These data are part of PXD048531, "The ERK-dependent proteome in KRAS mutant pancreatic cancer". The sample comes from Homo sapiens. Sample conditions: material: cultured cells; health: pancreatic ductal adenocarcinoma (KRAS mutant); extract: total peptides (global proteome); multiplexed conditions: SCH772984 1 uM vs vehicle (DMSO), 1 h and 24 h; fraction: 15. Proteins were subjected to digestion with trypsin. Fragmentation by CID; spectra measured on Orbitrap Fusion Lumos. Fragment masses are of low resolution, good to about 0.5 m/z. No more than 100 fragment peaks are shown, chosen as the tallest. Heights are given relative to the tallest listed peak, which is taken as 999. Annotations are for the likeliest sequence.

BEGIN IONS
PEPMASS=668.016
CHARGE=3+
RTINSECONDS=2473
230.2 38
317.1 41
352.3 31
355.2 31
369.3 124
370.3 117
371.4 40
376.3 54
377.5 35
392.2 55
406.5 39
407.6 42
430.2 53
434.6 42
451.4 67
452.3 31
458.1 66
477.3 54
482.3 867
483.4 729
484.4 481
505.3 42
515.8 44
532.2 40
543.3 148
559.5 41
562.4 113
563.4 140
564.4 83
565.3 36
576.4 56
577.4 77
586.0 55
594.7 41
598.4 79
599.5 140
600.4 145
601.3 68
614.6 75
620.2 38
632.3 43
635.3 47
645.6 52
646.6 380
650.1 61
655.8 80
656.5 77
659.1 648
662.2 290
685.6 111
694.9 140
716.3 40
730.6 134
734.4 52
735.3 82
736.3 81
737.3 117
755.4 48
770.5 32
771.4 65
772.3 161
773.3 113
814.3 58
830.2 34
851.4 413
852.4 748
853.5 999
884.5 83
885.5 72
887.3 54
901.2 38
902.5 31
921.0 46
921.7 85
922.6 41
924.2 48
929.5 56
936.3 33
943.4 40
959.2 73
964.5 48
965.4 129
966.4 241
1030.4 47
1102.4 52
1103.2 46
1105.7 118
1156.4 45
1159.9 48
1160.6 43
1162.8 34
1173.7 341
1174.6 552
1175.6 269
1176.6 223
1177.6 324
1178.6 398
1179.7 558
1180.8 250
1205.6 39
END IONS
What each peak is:
543.3,y5
376.3,b1 +(tmtpro)-A
1030.4,b7
659.1,b10++ +SAE
694.9,b11++ +A
730.6,b12++ +A
685.6,y7 or b11-H2O++
662.2,prec-H2O+++
Likeliest peptide: (tmtpro)-AMIGHTDSAEAAPGTIR
Probability: 0.90
Formula: C78[13C]7H141N23[15N]2O28S | Monoisotopic mass: 2001.0274 Da | Cleavages seen: 5 of 16 | From protein: Nucleoside diphosphate kinase, mitochondrial (NME4, O00746)